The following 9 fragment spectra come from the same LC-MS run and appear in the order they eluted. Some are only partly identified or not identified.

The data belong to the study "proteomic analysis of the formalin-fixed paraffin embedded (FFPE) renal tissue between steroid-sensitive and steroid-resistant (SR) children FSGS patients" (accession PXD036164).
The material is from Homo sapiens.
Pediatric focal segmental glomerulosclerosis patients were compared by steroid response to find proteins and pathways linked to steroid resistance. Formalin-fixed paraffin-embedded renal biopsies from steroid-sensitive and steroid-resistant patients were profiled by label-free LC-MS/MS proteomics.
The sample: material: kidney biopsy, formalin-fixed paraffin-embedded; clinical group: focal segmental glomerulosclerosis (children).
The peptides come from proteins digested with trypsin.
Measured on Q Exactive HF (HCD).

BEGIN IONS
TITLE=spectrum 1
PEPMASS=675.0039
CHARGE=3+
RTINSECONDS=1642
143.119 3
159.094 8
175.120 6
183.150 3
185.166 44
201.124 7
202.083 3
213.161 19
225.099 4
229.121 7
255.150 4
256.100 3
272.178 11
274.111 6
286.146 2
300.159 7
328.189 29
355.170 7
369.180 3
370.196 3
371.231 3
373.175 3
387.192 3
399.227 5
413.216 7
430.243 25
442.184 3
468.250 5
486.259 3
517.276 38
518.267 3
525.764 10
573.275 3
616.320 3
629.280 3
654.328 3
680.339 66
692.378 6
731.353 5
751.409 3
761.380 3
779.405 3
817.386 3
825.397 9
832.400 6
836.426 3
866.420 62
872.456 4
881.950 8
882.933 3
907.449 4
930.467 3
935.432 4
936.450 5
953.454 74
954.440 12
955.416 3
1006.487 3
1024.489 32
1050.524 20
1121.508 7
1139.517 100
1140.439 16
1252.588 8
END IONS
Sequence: YPLEEFVKENQQE[+14.0157]EAR
Reliability: speculative
Alternatives: YPLEEFVKENQQEE[+14.0157]AR [speculative]
The peaks do not settle the modification site.
Identified fragments, assuming the first: 175.120 is y1, 518.267 is y4, 573.275 is y9 2+, 616.320 is b10-H2O 2+, 629.280 is y5-NH3, 680.339 is b11-H2O 2+, 825.397 is y13 2+, 881.950 is y14 2+, 930.467 is y15 2+

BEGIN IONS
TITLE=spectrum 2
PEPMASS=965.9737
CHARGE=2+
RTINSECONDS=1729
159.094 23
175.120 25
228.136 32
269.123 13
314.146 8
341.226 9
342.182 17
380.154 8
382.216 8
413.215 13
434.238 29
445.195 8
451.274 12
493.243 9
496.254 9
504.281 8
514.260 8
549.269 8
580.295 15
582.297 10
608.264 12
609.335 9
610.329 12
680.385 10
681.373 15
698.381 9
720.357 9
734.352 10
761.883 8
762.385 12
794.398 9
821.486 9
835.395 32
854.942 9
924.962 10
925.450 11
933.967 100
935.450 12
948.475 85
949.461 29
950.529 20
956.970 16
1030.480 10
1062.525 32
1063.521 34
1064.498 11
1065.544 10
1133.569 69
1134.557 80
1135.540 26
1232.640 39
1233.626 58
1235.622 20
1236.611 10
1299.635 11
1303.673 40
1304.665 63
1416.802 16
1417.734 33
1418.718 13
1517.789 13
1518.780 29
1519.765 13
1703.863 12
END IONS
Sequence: ASWSSLSM[+15.9949]DEK[+14.0157]VELYR
Reliability: speculative
Alternatives: ASWSSLSM[+15.9949]DEKVE[+14.0157]LYR [speculative]
The peaks do not settle the modification site.
Identified fragments, assuming the first: 159.094 is Imm-W, 175.120 is y1, 434.238 is y3-NH3, 451.274 is y3, 821.486 is y6, 933.967 is precursor-CH4SO 2+, 950.529 is y7, 956.970 is precursor-H2O 2+, 1065.544 is y8, 1235.622 is y10-CH4SO, 1299.635 is y10

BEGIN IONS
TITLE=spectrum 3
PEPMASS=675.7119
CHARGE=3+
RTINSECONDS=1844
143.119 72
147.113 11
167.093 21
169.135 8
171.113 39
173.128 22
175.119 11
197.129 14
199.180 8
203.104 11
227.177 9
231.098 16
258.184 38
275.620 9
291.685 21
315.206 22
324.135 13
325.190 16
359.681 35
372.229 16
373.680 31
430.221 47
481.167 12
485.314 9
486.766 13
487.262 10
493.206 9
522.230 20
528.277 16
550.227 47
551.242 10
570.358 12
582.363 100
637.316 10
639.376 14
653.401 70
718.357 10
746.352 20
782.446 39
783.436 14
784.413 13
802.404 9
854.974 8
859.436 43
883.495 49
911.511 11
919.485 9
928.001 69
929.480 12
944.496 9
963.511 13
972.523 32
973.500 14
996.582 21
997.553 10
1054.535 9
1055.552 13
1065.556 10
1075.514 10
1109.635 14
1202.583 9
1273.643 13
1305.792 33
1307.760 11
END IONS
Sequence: not identified

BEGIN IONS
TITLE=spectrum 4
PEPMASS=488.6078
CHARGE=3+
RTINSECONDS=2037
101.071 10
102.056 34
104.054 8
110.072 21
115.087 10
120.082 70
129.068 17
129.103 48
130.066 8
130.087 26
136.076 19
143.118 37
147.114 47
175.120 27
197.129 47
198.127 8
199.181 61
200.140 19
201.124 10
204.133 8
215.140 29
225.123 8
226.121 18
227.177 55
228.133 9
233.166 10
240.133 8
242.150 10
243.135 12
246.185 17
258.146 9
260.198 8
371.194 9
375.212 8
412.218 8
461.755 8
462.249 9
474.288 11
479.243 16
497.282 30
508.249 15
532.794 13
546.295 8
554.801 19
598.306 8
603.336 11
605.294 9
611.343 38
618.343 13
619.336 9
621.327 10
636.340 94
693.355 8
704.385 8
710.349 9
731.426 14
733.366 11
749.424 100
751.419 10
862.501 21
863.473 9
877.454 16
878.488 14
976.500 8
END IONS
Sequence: EILDK[+14.0157]FTEEVVK
Reliability: good
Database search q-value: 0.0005
Taxon: Homo sapiens
Identified fragments: 102.056 is a1, 120.082 is Imm-F, 129.103 is y1-H2O, 130.087 is y1-NH3, 147.114 is y1, 215.140 is a2, 225.123 is b2-H2O, 243.135 is b2, 246.185 is y2, 497.282 is y8 2+, 554.801 is y9 2+, 603.336 is y5, 611.343 is y10 2+, 704.385 is y6

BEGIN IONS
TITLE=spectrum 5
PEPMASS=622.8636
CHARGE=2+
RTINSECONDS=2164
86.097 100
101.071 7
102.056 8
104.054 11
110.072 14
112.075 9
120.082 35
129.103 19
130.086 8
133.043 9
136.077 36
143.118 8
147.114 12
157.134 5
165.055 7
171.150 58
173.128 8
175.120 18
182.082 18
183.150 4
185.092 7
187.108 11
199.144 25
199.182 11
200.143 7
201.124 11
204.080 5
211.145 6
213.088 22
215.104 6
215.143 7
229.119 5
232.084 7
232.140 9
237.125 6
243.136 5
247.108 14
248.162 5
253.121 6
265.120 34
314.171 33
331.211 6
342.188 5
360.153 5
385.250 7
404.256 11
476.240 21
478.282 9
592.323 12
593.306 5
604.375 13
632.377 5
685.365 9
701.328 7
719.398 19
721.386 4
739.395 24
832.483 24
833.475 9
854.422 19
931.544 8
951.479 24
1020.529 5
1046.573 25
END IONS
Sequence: VVDVLDSIK[+27.9949]TK
Reliability: good
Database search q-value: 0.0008
Taxon: Homo sapiens
Identified fragments: 86.097 is Imm-L/I, 129.103 is y1-H2O, 130.086 is y1-NH3, 147.114 is y1, 171.150 is a2, 199.144 is b2, 248.162 is y2, 314.171 is b3, 404.256 is y3, 604.375 is y5, 719.398 is y6, 832.483 is y7, 931.544 is y8, 1046.573 is y9

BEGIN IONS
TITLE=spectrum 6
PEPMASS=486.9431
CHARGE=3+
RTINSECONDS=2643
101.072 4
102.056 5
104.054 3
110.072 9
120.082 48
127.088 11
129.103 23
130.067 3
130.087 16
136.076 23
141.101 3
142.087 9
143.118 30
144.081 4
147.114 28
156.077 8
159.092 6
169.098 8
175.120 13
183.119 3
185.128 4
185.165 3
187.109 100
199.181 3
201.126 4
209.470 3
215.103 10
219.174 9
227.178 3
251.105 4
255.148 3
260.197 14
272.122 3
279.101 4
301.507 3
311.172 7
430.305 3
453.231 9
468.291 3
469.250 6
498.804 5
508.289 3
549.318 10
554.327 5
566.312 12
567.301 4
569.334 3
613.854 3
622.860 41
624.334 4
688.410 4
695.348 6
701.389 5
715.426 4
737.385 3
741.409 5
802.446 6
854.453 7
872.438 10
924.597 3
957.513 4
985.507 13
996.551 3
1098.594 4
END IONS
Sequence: DVFTK[+14.0157]GYGFGLIK
Reliability: fair
Identified fragments: 120.082 is Imm-F, 129.103 is y1-H2O, 130.087 is y1-NH3, 136.076 is Imm-Y, 147.114 is y1, 187.109 is a2, 199.181 is int. LI-CO, 215.103 is b2, 227.178 is int. LI, 260.197 is y2, 430.305 is y4, 498.804 is y9 2+, 549.318 is y10 2+, 613.854 is y11-H2O 2+, 622.860 is y11 2+

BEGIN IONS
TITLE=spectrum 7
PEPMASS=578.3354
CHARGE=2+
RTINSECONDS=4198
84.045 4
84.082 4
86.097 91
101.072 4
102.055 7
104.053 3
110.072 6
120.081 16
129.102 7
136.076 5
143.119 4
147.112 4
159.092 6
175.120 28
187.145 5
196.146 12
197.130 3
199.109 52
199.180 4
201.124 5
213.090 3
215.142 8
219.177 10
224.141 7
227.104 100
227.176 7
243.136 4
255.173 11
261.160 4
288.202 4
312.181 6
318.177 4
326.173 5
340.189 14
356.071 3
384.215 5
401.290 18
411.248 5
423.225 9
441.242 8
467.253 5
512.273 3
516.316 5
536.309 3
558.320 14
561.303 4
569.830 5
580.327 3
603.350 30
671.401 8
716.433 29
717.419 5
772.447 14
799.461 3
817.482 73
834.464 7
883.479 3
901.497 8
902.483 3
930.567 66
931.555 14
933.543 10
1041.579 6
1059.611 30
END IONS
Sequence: [+27.9949]-LLETLFVHR
Reliability: good
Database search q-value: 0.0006
Taxon: Homo sapiens
Identified fragments: 84.045 is Imm-E-H2O, 86.097 is Imm-L/I, 102.055 is Imm-E, 110.072 is Imm-H, 120.081 is Imm-F, 175.120 is y1, 227.176 is a2, 255.173 is b2, 312.181 is y2, 384.215 is b3, 411.248 is y3, 467.253 is b4-H2O, 558.320 is y4, 569.830 is precursor-NH3 2+, 580.327 is b5-H2O, 671.401 is y5, 772.447 is y6, 883.479 is y7-H2O, 901.497 is y7

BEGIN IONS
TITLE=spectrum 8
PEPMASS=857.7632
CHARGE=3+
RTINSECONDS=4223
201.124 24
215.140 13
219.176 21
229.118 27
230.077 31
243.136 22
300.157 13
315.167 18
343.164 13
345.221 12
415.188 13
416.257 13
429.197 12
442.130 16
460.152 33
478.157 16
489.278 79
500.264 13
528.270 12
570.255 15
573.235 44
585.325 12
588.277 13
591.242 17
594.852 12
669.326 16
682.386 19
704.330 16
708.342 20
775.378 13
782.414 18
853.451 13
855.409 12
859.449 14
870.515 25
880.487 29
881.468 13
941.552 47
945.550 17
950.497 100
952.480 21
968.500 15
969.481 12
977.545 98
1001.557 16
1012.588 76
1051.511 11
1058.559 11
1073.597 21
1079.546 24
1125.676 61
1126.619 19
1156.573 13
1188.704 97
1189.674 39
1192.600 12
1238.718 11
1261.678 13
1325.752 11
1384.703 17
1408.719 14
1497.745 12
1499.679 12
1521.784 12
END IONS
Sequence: [+27.9949]-TVSGNTVEYALTDLEPATEYTLR
Reliability: speculative
Identified fragments: 201.124 is a2, 229.118 is b2, 570.255 is b6-H2O, 588.277 is b6, 669.326 is b7-H2O, 782.414 is y6, 853.451 is y7, 950.497 is y8, 1079.546 is y9, 1192.600 is y10, 1408.719 is y12, 1521.784 is y13

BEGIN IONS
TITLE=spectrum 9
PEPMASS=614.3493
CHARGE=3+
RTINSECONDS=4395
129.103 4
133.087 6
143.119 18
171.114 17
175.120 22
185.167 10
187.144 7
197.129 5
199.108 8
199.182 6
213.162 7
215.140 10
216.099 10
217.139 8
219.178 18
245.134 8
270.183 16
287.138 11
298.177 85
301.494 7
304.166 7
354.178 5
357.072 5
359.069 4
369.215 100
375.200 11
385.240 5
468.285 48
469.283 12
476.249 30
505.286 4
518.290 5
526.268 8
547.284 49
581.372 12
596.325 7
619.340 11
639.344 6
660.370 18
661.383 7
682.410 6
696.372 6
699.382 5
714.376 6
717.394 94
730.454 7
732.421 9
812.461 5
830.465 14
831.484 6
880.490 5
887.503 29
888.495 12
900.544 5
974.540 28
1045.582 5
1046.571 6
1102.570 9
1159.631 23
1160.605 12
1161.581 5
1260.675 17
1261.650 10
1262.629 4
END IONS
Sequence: [+27.9949]-GLVAVITGGASGLGLATAER
Reliability: good
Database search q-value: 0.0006
Taxon: Homo sapiens
Identified fragments: 171.114 is a2, 175.120 is y1, 185.167 is int. LV-CO, 187.144 is int. IT-CO, 197.129 is int. IT-H2O, 199.108 is b2, 213.162 is int. LV, 215.140 is int. IT, 216.099 is int. TGG, 270.183 is a3, 287.138 is y2-NH3, 298.177 is b3, 304.166 is y2, 369.215 is b4, 375.200 is y3, 468.285 is b5, 476.249 is y4, 547.284 is y5, 581.372 is b6, 660.370 is y6, 682.410 is b7, 699.382 is y7-H2O, 717.394 is y7, 812.461 is y8-H2O, 830.465 is y8, 887.503 is y9, 974.540 is y10, 1045.582 is y11, 1102.570 is y12, 1159.631 is y13, 1260.675 is y14